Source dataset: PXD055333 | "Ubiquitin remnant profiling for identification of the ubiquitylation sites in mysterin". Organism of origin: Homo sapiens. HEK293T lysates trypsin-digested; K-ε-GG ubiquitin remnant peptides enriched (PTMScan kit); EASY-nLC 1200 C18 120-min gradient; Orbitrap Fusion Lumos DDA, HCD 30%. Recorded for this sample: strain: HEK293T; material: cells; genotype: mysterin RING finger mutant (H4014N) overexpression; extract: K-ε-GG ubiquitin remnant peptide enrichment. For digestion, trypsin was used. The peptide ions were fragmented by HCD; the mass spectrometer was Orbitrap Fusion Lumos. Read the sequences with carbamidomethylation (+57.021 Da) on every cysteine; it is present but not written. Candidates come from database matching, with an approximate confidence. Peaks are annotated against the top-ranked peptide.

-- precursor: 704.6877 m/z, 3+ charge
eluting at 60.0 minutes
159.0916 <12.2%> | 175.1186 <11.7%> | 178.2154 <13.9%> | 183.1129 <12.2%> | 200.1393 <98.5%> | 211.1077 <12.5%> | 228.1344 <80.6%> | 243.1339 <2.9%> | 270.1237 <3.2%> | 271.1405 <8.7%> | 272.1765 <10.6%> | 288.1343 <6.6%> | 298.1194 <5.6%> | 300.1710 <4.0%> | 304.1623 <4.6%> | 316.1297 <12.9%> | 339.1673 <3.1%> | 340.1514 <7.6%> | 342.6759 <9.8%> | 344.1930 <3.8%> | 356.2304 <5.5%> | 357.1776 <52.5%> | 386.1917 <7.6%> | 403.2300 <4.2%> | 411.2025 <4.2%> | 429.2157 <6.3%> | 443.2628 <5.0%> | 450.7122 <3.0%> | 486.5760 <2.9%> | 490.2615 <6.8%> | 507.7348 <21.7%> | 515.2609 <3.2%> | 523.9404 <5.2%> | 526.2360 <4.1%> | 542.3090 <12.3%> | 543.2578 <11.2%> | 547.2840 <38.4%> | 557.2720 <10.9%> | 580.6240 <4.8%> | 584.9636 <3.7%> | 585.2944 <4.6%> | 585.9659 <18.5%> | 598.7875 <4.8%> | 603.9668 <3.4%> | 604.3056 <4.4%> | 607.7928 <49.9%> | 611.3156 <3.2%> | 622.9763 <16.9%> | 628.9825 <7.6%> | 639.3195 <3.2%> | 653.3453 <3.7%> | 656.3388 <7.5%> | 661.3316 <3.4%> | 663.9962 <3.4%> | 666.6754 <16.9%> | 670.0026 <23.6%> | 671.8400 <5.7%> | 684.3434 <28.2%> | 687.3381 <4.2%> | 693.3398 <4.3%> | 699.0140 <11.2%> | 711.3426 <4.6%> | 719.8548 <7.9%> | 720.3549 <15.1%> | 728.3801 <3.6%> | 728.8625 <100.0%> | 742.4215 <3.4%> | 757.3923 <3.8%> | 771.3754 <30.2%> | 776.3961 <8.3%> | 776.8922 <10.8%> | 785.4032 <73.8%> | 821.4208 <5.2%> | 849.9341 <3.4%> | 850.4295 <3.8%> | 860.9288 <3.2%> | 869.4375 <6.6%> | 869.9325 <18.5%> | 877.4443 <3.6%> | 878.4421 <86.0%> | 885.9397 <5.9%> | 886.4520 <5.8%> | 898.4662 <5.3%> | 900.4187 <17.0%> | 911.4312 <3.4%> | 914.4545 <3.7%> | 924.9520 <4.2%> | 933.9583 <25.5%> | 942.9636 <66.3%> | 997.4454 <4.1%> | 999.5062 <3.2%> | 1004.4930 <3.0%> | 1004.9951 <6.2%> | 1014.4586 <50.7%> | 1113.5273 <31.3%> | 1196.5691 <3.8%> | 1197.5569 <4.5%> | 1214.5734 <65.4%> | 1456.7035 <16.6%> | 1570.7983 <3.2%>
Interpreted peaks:
m/z 175.1186: y1
m/z 304.1623: y2
m/z 403.2300: y3
m/z 490.2615: y4
m/z 547.2840: y5
m/z 684.3434: y6
m/z 342.6759: y6²⁺
m/z 771.3754: y7
m/z 386.1917: y7²⁺
m/z 900.4187: y8
m/z 450.7122: y8²⁺
m/z 1014.4586: y9
m/z 507.7348: y9²⁺
m/z 1113.5273: y10
m/z 557.2720: y10²⁺
m/z 1214.5734: y11
m/z 607.7928: y11²⁺
m/z 1456.7035: y12
m/z 728.8625: y12²⁺
m/z 785.4032: y13²⁺
m/z 878.4421: y14²⁺
m/z 585.9659: y14³⁺
m/z 942.9636: y15²⁺
m/z 628.9825: y15³⁺
m/z 666.6754: y16³⁺
m/z 228.1344: b2
m/z 357.1776: b3
m/z 543.2578: b4
m/z 656.3388: b5
m/z 1196.5691: y11-H2O
m/z 1197.5569: y11-NH3
m/z 598.7875: y11-H2O²⁺
m/z 719.8548: y12-H2O²⁺
m/z 720.3549: y12-NH3²⁺
m/z 776.3961: y13-H2O²⁺
m/z 776.8922: y13-NH3²⁺
m/z 869.4375: y14-H2O²⁺
m/z 869.9325: y14-NH3²⁺
m/z 933.9583: y15-H2O²⁺
m/z 211.1077: b2-NH3
m/z 339.1673: b3-H2O
m/z 340.1514: b3-NH3
m/z 526.2360: b4-NH3
m/z 639.3195: b5-NH3
m/z 200.1393: a2
m/z 515.2609: a4
m/z 699.0140: p-NH3³⁺
m/z 243.1339: LE internal
m/z 272.1765: WL-CO internal
m/z 288.1343: EW-CO internal
m/z 298.1194: EW-H2O internal
m/z 300.1710: WL internal
m/z 316.1297: EW internal
m/z 344.1930: K[GG]T internal
m/z 356.2304: LK[GG] internal
m/z 411.2025: LEW-H2O internal
m/z 429.2157: LEW internal
m/z 443.2628: K[GG]TV internal
m/z 542.3090: WLK[GG] internal
m/z 159.0916: W immonium
Call: NLEWLK[GG]TVNESHGSVER
Probability correct: 99%
Mass error: +0.8 ppm; Intensity explained: 85%; Backbone bonds with an ion: 16 of 16; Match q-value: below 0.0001; Species: Homo sapiens; Precursor neutral mass: 2111.041 Da; Order not fixed by the main ion series: none